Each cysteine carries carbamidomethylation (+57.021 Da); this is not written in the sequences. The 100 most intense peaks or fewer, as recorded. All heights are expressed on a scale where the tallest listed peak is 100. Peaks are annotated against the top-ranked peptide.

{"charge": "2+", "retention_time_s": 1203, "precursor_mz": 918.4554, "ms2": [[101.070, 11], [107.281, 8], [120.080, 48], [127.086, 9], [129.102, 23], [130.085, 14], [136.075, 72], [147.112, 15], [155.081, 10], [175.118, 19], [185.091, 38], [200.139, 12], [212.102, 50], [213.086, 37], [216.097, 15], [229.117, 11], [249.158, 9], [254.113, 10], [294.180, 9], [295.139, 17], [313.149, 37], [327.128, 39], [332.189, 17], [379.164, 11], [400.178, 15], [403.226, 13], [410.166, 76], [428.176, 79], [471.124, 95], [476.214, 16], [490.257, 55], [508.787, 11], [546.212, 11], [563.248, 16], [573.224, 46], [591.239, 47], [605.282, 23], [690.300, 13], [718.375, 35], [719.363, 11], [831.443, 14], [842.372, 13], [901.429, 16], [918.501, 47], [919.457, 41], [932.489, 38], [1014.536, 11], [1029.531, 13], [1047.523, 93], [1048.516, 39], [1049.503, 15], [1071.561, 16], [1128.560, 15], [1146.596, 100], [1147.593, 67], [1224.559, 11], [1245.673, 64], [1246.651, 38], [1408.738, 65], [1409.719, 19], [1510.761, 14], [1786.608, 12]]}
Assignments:
147.112	y(1)
332.189	y(3)
403.226	y(4)
490.257	y(5)
605.282	y(6)
718.375	y(7)
831.443	y(8)
932.489	y(9)
1047.523	y(10)
1146.596	y(11)
1245.673	y(12)
1408.738	y(13)
213.086	b(2)
327.128	b(3)
428.176	b(4)
591.239	b(5)
690.300	b(6)
129.102	y(1)-H2O
130.085	y(1)-NH3
1029.531	y(10)-H2O
1128.560	y(11)-H2O
410.166	b(4)-H2O
573.224	b(5)-H2O
185.091	a(2)
400.178	a(4)
212.102	PN internal
216.097	NT internal
229.117	LD internal
295.139	PNT-H2O internal
313.149	PNT internal
476.214	PNTY internal
101.070	imm Q
136.075	imm Y
1147.593	y(11) M+1
Putative peptide: DPNTYVVDTILDSAGQK
Certainty: 99%
Modifications: none
Calculated monoisotopic mass: 1834.8949 Da
Share of listed intensity explained: 69%
Cleavages seen: 14 of 16
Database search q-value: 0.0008
From protein: 6-phosphogluconate dehydrogenase, decarboxylating (gnd, Q8TA03)
Protein positions: 250-266
Protein's organism: Dictyostelium discoideum
Precursor neutral mass: 1834.896 Da
Order taken from the database: D1-P2, G15-Q16

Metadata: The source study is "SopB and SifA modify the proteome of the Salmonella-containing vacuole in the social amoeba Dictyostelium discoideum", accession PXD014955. Species in the dataset: Dictyostelium discoideum and Salmonella enterica subsp. enterica serovar Typhimurium str. 14028S. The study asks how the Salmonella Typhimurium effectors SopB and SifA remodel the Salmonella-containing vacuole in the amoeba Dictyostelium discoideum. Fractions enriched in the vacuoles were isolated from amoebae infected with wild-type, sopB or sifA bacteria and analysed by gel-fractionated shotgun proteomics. The digest was prepared with trypsin. The mass spectrometer used was Q Exactive, with HCD as the fragmentation method.